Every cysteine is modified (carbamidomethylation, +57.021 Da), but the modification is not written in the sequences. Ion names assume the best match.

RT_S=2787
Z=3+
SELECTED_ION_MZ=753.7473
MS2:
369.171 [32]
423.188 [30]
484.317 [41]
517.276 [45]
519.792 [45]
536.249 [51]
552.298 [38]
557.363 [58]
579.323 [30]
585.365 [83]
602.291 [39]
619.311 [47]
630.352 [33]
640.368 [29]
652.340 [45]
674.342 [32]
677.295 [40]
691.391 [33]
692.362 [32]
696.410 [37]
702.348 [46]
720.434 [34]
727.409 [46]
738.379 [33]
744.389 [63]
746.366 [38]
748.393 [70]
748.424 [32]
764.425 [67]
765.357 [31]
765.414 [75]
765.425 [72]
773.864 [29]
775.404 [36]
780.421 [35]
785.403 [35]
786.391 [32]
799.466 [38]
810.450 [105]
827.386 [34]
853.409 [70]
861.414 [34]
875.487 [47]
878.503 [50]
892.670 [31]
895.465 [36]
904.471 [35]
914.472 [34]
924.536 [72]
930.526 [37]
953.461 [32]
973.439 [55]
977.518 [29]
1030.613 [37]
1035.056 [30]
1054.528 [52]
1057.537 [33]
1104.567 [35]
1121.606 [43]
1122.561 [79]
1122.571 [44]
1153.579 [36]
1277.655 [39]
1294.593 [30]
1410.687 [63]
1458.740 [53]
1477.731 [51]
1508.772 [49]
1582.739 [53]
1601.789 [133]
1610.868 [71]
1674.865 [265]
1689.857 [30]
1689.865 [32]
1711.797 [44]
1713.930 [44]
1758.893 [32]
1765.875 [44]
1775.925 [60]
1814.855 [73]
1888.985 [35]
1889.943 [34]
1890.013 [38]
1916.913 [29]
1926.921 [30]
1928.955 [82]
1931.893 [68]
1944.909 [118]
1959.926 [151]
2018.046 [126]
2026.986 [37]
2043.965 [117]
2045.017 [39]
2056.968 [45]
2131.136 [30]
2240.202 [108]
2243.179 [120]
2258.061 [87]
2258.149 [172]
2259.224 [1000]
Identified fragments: [(423.188, "y3 +M[Oxidation]EK"), (652.340, "y5 +TK"), (765.414, "y6 +L"), (878.503, "y7 +I"), (1122.571, "y9 +DE"), (1674.865, "y14"), (1775.925, "y15 +T"), (1888.985, "y16 +L"), (2018.046, "y17 +E"), (2131.136, "y18 +I"), (484.317, "b4"), (585.365, "b5 +T"), (924.536, "b8 +PEI"), (519.792, "b9^2 +N"), (748.393, "y6-NH3"), (1104.567, "y9-H2O"), (1610.868, "y14-CH4SO"), (1758.893, "y15-NH3"), (1057.537, "y18-NH3^2"), (557.363, "a5"), (2259.224, "precursor")]
Potential peptides:
#1 KIELTPEINVDEILTKM[Oxidation]EK: 99%
PTMs: oxidation on M17
Chemical formula: C99H171N23O34S
Monoisotopic mass: 2258.2080 Da
Mass error: +5.4 ppm
Matched intensity: 36%
Bond coverage: 12 of 18
Protein: Phosphoglucosamine mutase (glmM, A0A3M7TDI4)
Precursor neutral mass: 2258.220 Da

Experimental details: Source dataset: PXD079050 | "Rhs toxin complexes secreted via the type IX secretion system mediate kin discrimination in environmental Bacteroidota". The sample was prepared from Chryseobacterium nematophagum. Conditions of this sample: material: culture supernatant (secreted proteins); time: overnight culture; extract: TCA precipitation. Enzymatic digestion was performed using trypsin. Tandem mass spectra were obtained on timsTOF HT.